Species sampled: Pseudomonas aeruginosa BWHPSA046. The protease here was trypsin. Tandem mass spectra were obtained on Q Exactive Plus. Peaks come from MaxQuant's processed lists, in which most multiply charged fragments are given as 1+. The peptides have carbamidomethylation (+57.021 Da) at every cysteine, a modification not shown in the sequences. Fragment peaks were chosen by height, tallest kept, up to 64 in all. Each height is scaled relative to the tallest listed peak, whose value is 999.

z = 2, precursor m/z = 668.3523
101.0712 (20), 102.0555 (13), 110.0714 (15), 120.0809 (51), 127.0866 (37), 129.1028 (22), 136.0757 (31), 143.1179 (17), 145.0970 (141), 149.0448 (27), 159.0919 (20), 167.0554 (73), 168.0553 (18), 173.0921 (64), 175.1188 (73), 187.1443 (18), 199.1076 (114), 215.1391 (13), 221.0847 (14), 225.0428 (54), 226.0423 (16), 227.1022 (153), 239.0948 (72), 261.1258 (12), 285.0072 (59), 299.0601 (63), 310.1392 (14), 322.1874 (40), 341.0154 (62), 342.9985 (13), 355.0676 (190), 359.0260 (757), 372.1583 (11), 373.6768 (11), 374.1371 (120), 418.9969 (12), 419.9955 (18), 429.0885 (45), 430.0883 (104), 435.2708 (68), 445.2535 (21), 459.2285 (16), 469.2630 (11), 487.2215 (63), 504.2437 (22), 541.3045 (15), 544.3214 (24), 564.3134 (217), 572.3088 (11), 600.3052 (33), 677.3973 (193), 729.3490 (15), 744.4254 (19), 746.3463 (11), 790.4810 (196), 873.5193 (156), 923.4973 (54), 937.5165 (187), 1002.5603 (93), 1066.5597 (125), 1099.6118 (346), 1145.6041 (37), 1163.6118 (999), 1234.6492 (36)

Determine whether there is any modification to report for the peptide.
Yes, this peptide has oxidation on M5.

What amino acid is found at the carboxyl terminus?
Arginine (R)

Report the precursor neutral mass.
Evaluating 2 × (m/z − 1.00728) gives 1334.690 Da.

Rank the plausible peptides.
TAPEM(ox)LIELFR
Confidence: 99%

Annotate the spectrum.
E immonium 102.0555
F immonium 120.0809
a2 145.0970
b2 173.0921
y1 175.1188
int. PE-CO 199.1076
int. PE 227.1022
int. M(ox)L 261.1258
y2 322.1874
int. PEM(ox) 374.1371
y3 435.2708
y7²⁺ 469.2630
int. PEM(ox)L 487.2215
y4 564.3134
int. PEM(ox)LI 600.3052
y5 677.3973
int. PEM(ox)LIE 729.3490
y6 790.4810
y7-CH4SO 873.5193
y7 937.5165
y8-CH4SO 1002.5603
y8 1066.5597
y9-CH4SO 1099.6118
y9-H2O 1145.6041
y9 1163.6118
y10 1234.6492

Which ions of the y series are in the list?
y1, y2, y3, y4, y5, y6, y7, y8, y9 and y10.

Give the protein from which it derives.
Transcription termination/antitermination protein NusA (nusA, A0A069Q4E3), residues 202 to 212.

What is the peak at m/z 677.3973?
The identity of the m/z 677.3973 peak is y5: the last 5 residues (IELFR), charge 1+.

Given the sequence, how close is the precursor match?
Against the calculated m/z of 668.3525, the error is -0.3 ppm.